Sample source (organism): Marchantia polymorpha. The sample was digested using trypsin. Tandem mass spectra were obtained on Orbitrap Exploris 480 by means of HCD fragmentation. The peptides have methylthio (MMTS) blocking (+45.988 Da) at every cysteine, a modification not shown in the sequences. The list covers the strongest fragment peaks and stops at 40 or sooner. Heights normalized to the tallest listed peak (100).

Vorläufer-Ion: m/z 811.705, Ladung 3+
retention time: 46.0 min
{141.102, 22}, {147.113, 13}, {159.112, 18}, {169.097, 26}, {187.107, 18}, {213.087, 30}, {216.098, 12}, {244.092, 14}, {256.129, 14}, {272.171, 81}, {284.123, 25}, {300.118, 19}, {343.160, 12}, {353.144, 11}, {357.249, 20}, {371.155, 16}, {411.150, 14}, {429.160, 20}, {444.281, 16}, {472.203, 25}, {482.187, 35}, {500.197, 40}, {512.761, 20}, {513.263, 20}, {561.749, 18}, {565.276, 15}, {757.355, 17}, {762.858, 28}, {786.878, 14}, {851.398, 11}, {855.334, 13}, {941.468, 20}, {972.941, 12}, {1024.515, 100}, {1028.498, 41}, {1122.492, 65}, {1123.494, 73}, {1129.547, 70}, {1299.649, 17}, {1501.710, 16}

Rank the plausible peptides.
VSSSQNEEASDGITSEGSSHSPLK - 0.99

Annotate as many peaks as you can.
147.11 y1 | 159.11 a2 | 169.10 b2-H2O | 187.11 b2 | 256.13 b3-H2O | 343.16 b4-H2O | 357.25 y3 | 444.28 y4 | 472.20 b5-NH3 | 565.28 y11^2+ | 786.88 y16^2+ | 851.40 y17^2+ | 941.47 y9 | 972.94 y19^2+ | 1028.50 y10 | 1129.55 y11 | 1299.65 y13 | 1501.71 y15

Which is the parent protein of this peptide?
Uncharacterized protein (AXG93_961s1000, A0A176VRU1), residues 868 to 891.

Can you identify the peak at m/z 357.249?
m/z 357.249, ion y3, the last 3 residues (PLK), charge 1+.

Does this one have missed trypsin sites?
The peptide contains none.